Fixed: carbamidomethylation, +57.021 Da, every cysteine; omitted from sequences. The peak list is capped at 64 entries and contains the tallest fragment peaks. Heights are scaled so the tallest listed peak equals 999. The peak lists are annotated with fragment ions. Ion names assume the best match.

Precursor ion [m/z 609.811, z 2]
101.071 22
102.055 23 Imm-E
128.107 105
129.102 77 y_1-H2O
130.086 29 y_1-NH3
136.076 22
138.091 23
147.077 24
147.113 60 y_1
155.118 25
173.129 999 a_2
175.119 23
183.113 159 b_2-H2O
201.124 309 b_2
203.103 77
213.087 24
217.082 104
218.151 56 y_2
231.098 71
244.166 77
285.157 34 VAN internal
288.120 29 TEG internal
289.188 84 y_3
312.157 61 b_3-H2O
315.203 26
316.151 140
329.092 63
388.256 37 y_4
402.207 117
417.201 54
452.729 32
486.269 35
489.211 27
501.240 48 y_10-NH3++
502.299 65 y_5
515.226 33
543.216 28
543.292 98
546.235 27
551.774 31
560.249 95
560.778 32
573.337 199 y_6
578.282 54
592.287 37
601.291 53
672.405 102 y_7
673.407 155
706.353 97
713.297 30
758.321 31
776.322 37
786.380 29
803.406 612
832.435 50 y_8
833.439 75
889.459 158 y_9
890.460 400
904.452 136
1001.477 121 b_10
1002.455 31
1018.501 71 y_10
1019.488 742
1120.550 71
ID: VTEGCVANVAAK
Reliability: 99%
Elemental formula: C50H87N15O18S; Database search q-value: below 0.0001; Protein: Cysteine synthase (KIW84_032860, A0A9D5B2F3); Residues: 92-103; Protein's organism: Pisum sativum; Precursor neutral mass: 1217.607 Da; Order not fixed by the main ion series: V1-T2

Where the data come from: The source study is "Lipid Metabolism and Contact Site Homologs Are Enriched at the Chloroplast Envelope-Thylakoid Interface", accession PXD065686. Source organism: Lathyrus oleraceus. The sample was digested using trypsin. Acquired on Orbitrap Eclipse.